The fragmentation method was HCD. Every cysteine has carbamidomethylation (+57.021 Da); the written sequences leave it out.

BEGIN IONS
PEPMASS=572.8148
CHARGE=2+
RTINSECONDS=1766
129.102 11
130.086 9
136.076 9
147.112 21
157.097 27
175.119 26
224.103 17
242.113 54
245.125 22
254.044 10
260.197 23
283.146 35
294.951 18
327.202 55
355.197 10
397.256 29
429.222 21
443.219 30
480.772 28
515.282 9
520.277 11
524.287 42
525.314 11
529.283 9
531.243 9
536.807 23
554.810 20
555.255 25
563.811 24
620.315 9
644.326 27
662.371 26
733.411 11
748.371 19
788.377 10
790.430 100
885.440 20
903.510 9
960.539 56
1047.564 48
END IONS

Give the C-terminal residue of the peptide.
K, lysine.

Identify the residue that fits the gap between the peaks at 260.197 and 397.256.
gap=137.059; residue=histidine (H); residue mass=137.059

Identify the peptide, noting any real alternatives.
PSGIGAHQHLK
Match confidence: 99%

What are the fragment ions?
y1 (147.11), y2 (260.20), y3 (397.26), y4 (525.31), y5 (662.37), y6 (733.41), y7 (790.43), y8 (903.51), y9 (960.54), y9++ (480.77), y10 (1047.56), y10++ (524.29), b3 (242.11), b4 (355.20), b7 (620.32), b8 (748.37), b9++ (443.22), y1-H2O (129.10), y1-NH3 (130.09), y10-H2O++ (515.28), b3-H2O (224.10), a2 (157.10), a4 (327.20), prec-H2O++ (563.81)

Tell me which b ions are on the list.
b3, b4, b7, b8 and b9.